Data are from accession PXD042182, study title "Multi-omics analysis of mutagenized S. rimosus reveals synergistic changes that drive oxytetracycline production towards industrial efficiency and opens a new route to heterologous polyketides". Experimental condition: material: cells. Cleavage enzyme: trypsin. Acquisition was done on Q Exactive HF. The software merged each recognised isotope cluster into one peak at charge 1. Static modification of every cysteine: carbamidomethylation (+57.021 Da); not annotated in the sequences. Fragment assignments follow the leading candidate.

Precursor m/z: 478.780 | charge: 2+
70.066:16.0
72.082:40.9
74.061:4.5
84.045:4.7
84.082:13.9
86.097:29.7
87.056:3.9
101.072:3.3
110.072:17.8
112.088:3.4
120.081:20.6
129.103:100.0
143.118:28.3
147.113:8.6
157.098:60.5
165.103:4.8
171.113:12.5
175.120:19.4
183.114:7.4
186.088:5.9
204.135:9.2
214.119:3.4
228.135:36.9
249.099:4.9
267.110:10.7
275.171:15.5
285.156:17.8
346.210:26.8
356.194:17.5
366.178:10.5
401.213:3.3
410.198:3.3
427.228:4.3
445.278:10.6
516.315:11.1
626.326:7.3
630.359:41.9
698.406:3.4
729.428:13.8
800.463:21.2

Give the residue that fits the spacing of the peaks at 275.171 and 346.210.
The gap comes to 71.039. The residue that fits is alanine (A), residue mass 71.037.

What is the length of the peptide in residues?
Residues: 11.

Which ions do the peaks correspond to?
72.082: V immonium, 84.082: K-NH3 immonium, 87.056: N immonium, 129.103: a2, 143.118: int VA-CO, 147.113: y1, 157.098: b2, 171.113: int VA, 186.088: int NA, 204.135: y2, 214.119: int VN, 228.135: b3, 275.171: y3, 285.156: int AVN, 346.210: y4, 356.194: int AVNA, 445.278: y5, 516.315: y6, 630.359: y7, 729.428: y8, 800.463: y9

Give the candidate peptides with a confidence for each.
GVAVNAVAAGK (almost certain)

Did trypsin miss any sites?
No, none.